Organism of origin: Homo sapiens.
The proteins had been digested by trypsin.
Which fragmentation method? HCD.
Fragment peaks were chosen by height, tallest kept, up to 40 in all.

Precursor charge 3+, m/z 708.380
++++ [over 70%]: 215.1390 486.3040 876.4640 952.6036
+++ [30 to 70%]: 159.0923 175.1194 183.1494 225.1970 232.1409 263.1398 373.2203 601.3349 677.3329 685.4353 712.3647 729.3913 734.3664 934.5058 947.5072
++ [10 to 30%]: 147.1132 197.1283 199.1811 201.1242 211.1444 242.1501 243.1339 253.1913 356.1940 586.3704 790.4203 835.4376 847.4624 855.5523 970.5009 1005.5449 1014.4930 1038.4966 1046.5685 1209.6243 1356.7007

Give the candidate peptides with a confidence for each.
1) EIPLAKDFYVAFQDLPTR, 0.99

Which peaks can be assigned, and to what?
* 175.12 = y1
* 183.15 = internal IP-CO
* 211.14 = internal IP
* 215.14 = a2
* 243.13 = b2
* 263.14 = internal YV
* 356.19 = y3-NH3
* 373.22 = y3
* 486.30 = y4
* 601.33 = y5
* 712.36 = y6-NH3
* 729.39 = y6
* 876.46 = y7
* 947.51 = y8
* 1046.57 = y9
* 1209.62 = y10
* 1356.70 = y11

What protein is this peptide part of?
DNA replication licensing factor MCM6 (MCM6, Q14566), residues 103 to 120.

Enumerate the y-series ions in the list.
y1, y3, y4, y5, y6, y7, y8, y9, y10 and y11.

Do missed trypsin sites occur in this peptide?
1, on the C-terminal side of K6.

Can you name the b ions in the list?
b2.